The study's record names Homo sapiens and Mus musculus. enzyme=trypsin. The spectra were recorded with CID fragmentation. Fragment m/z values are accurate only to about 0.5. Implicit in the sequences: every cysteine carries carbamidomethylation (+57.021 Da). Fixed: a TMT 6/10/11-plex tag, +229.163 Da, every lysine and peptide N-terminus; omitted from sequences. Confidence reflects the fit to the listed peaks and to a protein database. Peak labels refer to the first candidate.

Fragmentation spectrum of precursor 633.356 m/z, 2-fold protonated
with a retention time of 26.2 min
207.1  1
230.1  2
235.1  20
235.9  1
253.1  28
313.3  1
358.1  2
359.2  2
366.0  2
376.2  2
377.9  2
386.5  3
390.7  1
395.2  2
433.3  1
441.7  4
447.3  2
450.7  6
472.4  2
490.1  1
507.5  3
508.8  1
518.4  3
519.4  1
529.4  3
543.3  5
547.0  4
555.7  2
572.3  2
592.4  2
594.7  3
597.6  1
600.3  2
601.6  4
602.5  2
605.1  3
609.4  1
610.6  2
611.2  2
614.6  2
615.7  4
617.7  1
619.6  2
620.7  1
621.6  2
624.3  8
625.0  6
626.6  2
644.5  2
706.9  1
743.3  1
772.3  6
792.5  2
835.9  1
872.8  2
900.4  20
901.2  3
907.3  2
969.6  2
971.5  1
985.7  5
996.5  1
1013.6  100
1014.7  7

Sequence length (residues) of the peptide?
9 residues.

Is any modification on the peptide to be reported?
Modifications to report: none.

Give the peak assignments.
253.1 y2, 359.2 b1, 543.3 b3, 772.3 b5, 900.4 b6, 1013.6 b7, 235.1 y2-H2O, 624.3 parent-H2O^2+, 1014.7 b7 iso1

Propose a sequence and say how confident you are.
- ELATQQLPH (0.99)

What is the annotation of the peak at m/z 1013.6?
The peak at m/z 1013.6 comes from b7, that is, the first 7 residues (ELATQQL), charge 1+.

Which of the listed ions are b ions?
b1, b3, b5, b6 and b7.

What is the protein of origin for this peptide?
Protein S100-A13 (S100a13, P97352, Mus musculus), residues 40 to 48.